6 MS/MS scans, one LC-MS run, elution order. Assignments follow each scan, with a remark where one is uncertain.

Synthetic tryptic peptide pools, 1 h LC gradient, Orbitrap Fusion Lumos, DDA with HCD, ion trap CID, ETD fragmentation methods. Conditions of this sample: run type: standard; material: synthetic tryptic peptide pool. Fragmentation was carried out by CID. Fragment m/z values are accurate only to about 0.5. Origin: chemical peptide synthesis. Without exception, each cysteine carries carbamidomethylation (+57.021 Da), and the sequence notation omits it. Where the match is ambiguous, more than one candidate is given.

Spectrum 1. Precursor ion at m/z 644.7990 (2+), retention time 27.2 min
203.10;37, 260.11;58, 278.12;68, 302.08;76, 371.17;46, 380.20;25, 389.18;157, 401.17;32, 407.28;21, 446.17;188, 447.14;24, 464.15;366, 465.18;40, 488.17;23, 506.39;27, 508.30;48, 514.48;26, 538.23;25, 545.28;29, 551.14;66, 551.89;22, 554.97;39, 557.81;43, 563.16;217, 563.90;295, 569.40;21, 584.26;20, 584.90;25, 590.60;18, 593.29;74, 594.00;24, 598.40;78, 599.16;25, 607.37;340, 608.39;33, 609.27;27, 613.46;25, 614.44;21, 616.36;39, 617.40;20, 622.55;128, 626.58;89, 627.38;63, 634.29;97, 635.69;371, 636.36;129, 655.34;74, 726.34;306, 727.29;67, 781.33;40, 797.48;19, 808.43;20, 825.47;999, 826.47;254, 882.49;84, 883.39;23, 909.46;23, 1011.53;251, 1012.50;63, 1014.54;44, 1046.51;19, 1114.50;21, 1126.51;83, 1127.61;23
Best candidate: LEHQFAVGEDSG, 0.99
Modified residues: none | Monoisotopic mass: 1287.5731 Da | Matched intensity: 78% | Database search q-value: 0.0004 | Order not fixed by the main ion series: L1-E2
Fragment annotation:
y3-H2O 260.11
y3 278.12
b3 380.20
y4-H2O 389.18
y4 407.28
y5-H2O 446.17
y5 464.15
y5 isotope 465.18
b4 508.30
y6-H2O 545.28
y6 563.16
b10^2+ 563.90
b11^2+ 607.37
y7-H2O 616.36
y7-H2O isotope 617.40
y7 634.29
parent-H2O^2+ 635.69
b5 655.34
b6 726.34
b6 isotope 727.29
y8 781.33
a7 797.48
b7-NH3 808.43
b7 825.47
b7 isotope 826.47
b8 882.49
b8 isotope 883.39
y9 909.46
b9 1011.53
b9 isotope 1012.50
y10 1046.51
b10 1126.51
b10 isotope 1127.61

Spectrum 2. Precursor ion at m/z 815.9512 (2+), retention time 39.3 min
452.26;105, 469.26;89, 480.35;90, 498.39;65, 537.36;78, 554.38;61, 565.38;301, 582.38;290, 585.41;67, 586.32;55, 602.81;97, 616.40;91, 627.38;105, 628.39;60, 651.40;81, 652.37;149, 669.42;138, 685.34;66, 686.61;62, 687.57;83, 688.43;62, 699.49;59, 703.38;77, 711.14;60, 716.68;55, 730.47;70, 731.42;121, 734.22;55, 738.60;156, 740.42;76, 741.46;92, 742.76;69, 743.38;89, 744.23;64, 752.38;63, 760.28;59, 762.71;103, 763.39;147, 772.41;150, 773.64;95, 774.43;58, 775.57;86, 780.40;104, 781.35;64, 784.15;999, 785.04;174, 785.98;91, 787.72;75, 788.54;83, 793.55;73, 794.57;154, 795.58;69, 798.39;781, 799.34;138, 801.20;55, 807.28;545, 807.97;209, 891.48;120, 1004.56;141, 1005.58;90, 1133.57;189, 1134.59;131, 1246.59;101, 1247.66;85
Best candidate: (+42.01)-ITKLELQM(+15.99)NQNIK, 0.80
Fragment annotation:
b4-H2O 480.35
b4 498.39
b9^2+ 565.38
y5 616.40
b5 627.38
y12^2+ 738.60
b6 740.42
y6 763.39
parent-H2O^2+ 807.28
y7 891.48
y8 1004.56
y8 isotope 1005.58
y9 1133.57
y9 isotope 1134.59
y10 1246.59
y10 isotope 1247.66

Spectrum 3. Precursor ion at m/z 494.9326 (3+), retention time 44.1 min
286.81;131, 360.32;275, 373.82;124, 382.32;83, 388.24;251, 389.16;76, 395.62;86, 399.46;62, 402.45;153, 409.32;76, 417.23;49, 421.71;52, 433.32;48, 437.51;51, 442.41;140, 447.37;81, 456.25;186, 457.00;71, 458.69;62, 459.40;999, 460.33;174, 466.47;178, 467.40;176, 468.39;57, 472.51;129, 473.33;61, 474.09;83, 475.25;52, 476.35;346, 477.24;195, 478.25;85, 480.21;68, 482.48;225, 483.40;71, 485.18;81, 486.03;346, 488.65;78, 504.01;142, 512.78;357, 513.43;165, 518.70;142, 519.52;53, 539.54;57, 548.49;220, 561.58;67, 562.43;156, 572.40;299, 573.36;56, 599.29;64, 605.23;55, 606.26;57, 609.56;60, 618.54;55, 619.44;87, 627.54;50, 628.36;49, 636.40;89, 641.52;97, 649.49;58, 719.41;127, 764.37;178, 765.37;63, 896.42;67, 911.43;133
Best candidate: KTNN(+0.98)FSAFLANVR, 0.50; KTN(+0.98)NFSAFLANVR, 0.40
Fragment annotation under the best match:
y5^2+ 286.81
y6^2+ 360.32
b7-H2O^2+ 373.82
y3 388.24
y3 isotope 389.16
y7^2+ 395.62
b8-H2O^2+ 447.37
b8^2+ 456.25
y4 459.40
y4 isotope 460.33
b9-H2O^2+ or y9-H2O^2+ 504.01
y9^2+ or b9^2+ 512.78
b10^2+ 548.49
y5 572.40
y5 isotope 573.36
b11^2+ 605.23
b5 606.26
y11^2+ 627.54
y6 719.41
b7 764.37
b7 isotope 765.37
b8 911.43

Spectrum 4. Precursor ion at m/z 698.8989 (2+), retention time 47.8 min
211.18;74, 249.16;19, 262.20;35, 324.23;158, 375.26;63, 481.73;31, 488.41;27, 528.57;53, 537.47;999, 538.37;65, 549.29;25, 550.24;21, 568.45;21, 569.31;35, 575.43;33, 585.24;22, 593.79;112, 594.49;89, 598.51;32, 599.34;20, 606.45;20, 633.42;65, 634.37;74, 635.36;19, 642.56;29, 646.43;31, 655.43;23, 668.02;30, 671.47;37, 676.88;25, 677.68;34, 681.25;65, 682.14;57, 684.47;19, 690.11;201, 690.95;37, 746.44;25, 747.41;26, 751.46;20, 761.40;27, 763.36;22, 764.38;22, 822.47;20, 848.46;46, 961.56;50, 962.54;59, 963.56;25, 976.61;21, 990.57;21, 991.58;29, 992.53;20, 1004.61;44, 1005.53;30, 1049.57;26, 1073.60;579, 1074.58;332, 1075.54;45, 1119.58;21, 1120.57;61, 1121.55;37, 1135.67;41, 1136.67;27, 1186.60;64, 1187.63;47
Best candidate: (+26.02)-LALPQSDASLLSR, 0.80
Fragment annotation:
b2 211.18
y2 262.20
b3 324.23
y3 375.26
y4 488.41
y10^2+ 537.47
b5 549.29
y5 575.43
y11^2+ 593.79
y6 646.43
parent-H2O^2+ 690.11
b7 751.46
y7 761.40
b8 822.47
y8 848.46
y9 976.61
b10-H2O 1004.61
y10 1073.60
y10 isotope 1074.58
b11 1135.67
b11 isotope 1136.67
y11 1186.60
y11 isotope 1187.63

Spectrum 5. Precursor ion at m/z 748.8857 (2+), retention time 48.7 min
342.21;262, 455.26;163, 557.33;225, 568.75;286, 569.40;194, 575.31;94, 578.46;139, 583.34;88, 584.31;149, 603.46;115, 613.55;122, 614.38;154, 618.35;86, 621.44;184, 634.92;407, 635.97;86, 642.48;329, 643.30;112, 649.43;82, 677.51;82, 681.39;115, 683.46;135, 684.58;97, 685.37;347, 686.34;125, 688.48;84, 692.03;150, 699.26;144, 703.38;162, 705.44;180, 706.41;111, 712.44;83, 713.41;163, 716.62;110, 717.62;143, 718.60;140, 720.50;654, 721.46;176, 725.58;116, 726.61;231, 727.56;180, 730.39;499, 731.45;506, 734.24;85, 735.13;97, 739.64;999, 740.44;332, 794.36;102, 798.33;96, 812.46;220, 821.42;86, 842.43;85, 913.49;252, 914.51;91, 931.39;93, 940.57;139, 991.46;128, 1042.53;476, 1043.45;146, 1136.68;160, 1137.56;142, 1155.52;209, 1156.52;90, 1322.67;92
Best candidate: DLLLEDLQD(-18.01)GEVR, 0.55; DLLLEDLQDGE(-18.01)VR, 0.30
Fragment annotation under the best match:
b3 342.21
b4 455.26
y5 557.33
y10^2+ 578.46
b5 584.31
y11^2+ 634.92
b6-H2O 681.39
y6 685.37
y6 isotope 686.34
b6 699.26
parent-H2O^2+ 739.64
b7-H2O 794.36
y7 798.33
b7 812.46
y8 913.49
y8 isotope 914.51
b8 940.57
y9 1042.53
y9 isotope 1043.45
y10 1155.52
y10 isotope 1156.52
b12 1322.67

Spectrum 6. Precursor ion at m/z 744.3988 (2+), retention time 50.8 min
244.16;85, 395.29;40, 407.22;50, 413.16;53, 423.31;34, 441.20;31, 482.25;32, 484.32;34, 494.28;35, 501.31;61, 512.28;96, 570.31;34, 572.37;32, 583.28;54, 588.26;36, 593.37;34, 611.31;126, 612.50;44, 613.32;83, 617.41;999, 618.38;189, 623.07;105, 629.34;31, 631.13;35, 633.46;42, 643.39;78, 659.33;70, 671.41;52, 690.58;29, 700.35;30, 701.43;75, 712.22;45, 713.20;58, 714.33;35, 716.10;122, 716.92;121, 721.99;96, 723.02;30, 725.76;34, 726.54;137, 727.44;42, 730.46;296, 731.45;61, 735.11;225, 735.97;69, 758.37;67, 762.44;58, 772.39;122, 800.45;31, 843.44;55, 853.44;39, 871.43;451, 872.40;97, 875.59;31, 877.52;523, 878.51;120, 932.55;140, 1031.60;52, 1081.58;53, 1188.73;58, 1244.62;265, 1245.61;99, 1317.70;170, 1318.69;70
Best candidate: AVED(-18.01)DVFIPLYPK, 0.45; AVEDD(-18.01)VFIPLYPK, 0.45
Fragment annotation under the best match:
y2 244.16
y3 407.22
a5 484.32
b5-H2O 494.28
b5 512.28
a6 583.28
b6-H2O 593.37
b6 611.31
b6 isotope 612.50
y5 617.41
y5 isotope 618.38
y11^2+ 659.33
y6 730.46
y6 isotope 731.45
b7 758.37
a8 843.44
b8-H2O 853.44
b8 871.43
b8 isotope 872.40
y7 877.52
y7 isotope 878.51
b10 1081.58
y10 1188.73
b11 1244.62
b11 isotope 1245.61
y11 1317.70
y11 isotope 1318.69